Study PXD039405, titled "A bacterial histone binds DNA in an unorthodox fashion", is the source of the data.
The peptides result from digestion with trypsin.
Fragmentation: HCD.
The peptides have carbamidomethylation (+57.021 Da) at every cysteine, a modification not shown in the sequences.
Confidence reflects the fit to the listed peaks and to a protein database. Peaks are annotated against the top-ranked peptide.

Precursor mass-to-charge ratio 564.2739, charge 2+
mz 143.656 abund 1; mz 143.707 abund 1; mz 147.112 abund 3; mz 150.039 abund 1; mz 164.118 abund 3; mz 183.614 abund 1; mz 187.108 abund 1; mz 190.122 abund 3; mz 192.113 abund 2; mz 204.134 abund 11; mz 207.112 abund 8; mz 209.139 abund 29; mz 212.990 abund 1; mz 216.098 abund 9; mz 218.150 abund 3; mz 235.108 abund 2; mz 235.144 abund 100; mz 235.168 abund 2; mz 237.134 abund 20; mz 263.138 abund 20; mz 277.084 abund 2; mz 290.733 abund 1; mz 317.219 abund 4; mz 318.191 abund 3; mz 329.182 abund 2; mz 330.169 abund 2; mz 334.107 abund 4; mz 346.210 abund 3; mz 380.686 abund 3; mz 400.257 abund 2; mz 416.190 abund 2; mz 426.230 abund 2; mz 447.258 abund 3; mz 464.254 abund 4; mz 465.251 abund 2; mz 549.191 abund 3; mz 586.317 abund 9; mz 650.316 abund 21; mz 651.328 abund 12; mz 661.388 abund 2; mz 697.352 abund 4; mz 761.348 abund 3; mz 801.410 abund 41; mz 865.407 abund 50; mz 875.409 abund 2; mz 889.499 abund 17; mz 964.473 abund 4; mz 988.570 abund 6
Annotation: y1 +K at 147.112, y2 +G at 204.134, y3 +I at 317.219, y4 +M(ox) at 464.254, y6 +GE at 650.316, y8 +SQ at 865.407, y9 +V at 964.473, b2 +YV at 263.138, y2-NH3 at 187.108, y4-CH4SO at 400.257, y6-CH4SO at 586.317, y7-NH3 at 761.348, y7-H2O++ at 380.686, y8-CH4SO at 801.410, a2 at 235.144, internal SQ at 216.098, internal EM(ox) at 277.084, internal GEM(ox) at 334.107
Top hit: YVSQGEM(ox)IGK [0.99]
Modifications: oxidation on M7
Chemical formula: C48H78N12O17S
Error: +0.3 ppm
Bonds covered: 7 of 9
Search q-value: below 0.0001
Order taken from the database: S3-Q4, G5-E6
Probable second peptide in the scan: HVVETLTQAK [z=2] - y2 at 218.150, b2 at 237.134, y3 at 346.210, y4 at 447.258, y6 at 661.388, y8 at 889.499, y9 at 988.570